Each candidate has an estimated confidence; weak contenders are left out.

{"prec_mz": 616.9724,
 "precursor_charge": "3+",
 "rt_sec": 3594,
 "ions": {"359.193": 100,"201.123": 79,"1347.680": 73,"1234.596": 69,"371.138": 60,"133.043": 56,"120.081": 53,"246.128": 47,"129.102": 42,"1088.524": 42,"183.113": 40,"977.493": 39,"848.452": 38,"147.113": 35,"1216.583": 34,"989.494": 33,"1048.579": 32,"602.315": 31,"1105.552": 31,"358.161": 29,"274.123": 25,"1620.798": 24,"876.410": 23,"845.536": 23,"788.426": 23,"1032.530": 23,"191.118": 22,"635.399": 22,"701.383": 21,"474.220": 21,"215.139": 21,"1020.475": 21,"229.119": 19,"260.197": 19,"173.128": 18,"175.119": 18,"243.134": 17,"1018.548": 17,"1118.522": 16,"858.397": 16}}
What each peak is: {"y1": 147.113, "y3": 359.193, "y4": 474.220, "y5": 602.315, "y6": 701.383, "y7": 848.452, "y8": 977.493, "y9": 1105.552, "y10": 1234.596, "y11": 1347.680, "y13": 1620.798, "b2": 229.119, "y1-H2O": 129.102, "y9-NH3": 1088.524, "y10-H2O": 1216.583, "b3-H2O": 371.138, "a2": 201.123, "int. LE-CO": 215.139, "int. LE": 243.134, "int. C[Carbamidomethyl]L-CO": 246.128, "int. C[Carbamidomethyl]L": 274.123, "imm F": 120.081, "imm C(cam)": 133.043}
Rank 1: EVC[Carbamidomethyl]LLEQEFVKDPDK
How sure: confident
Elemental formula: C81H129N19O28S
Mass error: -1.2 ppm
Matched intensity: 71%
Cleavages seen: 11 of 14
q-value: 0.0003
Order not fixed by the main ion series: E1-V2, C3-L4, P13-D14

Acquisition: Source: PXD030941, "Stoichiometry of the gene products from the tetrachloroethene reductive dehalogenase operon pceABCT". The proteins were cleaved with trypsin. The mass spectrometer was Orbitrap Exploris 480.